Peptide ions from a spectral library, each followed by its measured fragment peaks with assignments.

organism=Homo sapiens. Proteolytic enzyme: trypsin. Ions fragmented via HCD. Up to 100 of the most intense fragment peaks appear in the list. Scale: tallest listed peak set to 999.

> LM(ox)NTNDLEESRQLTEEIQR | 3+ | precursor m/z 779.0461
> 175.119 137 = y1
> 180.101 999
> 181.139 80
> 197.128 164 = b2-CH4SO
> 201.123 83
> 201.375 70
> 208.914 63
> 213.086 110
> 216.097 177
> 223.155 183
> 226.119 97
> 233.687 64
> 244.165 108
> 251.149 166
> 261.126 196 = b2
> 304.161 202
> 326.173 79
> 333.178 83
> 365.226 82
> 377.435 94
> 391.173 90
> 405.104 78
> 416.261 99 = y3
> 509.007 89
> 545.302 116 = y4
> 572.843 113
> 594.286 120
> 630.836 158
> 666.313 119
> 746.852 186
> 758.044 166
> 759.377 321 = y12++
> 815.921 477 = y13++
> 816.421 560 = y13++ M+1
> 869.584 112
> 873.441 269 = y14++
> 930.449 180 = y15++
> 930.957 482
> 980.976 340 = y16++
> 989.538 167
> 1029.490 354 = y17-NH3++
> 1037.997 923 = y17++
> 1155.333 104
> 1750.937 110
> 1781.109 130
> 1816.004 125
ID confidence: high